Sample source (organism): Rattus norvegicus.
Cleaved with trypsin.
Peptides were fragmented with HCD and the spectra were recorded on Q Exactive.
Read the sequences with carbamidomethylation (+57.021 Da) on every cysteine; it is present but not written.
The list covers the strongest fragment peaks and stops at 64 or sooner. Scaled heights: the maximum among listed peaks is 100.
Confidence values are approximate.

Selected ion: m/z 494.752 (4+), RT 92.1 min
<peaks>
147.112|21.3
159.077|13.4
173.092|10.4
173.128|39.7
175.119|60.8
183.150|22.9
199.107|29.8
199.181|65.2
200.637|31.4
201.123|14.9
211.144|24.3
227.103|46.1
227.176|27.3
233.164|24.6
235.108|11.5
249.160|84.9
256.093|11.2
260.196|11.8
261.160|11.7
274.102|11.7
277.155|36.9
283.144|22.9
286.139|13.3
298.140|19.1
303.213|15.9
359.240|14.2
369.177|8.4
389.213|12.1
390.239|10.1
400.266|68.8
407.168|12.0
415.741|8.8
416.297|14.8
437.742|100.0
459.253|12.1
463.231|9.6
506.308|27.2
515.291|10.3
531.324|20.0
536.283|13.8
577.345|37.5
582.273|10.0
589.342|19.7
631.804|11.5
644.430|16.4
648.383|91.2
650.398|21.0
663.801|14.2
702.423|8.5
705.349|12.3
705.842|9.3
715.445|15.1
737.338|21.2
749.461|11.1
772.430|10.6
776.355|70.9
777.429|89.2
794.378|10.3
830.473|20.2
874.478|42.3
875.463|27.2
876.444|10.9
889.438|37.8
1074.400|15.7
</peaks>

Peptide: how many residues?
Residue count: 15.

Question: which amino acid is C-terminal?
R, arginine.

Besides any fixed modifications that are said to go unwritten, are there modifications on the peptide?
Yes. Modification entry: oxidation on M9.

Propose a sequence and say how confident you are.
ILYLFYEDM(ox)KEDPKR (almost certain)

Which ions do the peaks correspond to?
y(3) 400.266; a(2) 199.181; y(1) 175.119; y(3)²⁺ 200.637; b(2) 227.176; y(11)²⁺ 737.338; y(2) 303.213; y(10)²⁺ 663.801; y(10)-CH4SO²⁺ 631.804; y(6) 772.430; y(4) 515.291; b(3) 390.239; y(9)²⁺ 582.273
Probable second peptide in the scan: LPEAAFLAR, 2+, precursor 494.28. Ions: b(2) 211.144; y(3) 359.240; y(4) 506.308; y(5) 577.345; y(6) 648.383; y(7) 777.429; y(8) 874.478